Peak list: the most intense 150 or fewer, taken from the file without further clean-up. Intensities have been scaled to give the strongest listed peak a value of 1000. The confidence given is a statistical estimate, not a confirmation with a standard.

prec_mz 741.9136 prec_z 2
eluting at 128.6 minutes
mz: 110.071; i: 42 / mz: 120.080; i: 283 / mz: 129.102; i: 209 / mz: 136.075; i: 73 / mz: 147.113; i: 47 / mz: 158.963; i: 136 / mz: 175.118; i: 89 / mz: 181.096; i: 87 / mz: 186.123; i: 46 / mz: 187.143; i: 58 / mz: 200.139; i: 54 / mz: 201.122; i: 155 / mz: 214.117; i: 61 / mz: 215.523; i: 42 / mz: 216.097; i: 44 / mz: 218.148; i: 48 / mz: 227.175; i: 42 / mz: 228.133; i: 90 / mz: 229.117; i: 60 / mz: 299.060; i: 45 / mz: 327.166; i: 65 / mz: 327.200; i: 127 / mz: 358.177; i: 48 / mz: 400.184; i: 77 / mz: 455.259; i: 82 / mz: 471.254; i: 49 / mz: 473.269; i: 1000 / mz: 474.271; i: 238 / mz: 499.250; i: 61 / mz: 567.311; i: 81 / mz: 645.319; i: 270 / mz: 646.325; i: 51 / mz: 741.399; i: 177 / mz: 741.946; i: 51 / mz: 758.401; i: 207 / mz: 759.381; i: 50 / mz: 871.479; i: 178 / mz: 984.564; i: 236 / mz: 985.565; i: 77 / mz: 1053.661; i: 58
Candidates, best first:
* GDINVLLLGDPGTAK | 0.99
Mods: none
Precursor mass error: +2.5 ppm
Explained intensity: 72%
Peak assignments: 147.113 -> y1+ +K, 218.148 -> y2+ +A, 473.269 -> y5+ +PGT, 645.319 -> y7+ +GD, 758.401 -> y8+ +L, 871.479 -> y9+ +L, 984.564 -> y10+ +L, 400.184 -> b4+, 499.250 -> b5+ +V, 129.102 -> y1-H2O+, 200.139 -> y2-H2O+, 201.122 -> y2-NH3+, 455.259 -> y5-H2O+, 471.254 -> a5+, 186.123 -> internal NV-CO, 214.117 -> internal NV, 227.175 -> internal LL, 228.133 -> internal IN, 229.117 -> internal DI, 327.166 -> internal PGTA, 327.200 -> internal INV, 474.271 -> y5+ isotope, 646.325 -> y7+ isotope, 985.565 -> y10+ isotope

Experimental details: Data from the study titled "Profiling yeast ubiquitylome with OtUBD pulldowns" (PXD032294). The sample analysed here came from Saccharomyces cerevisiae. Experimental condition: material: whole cell lysate, affinity pulldown eluate; medium: YPD; time: mid-exponential phase. The sample was digested using trypsin. Data acquired on Q Exactive.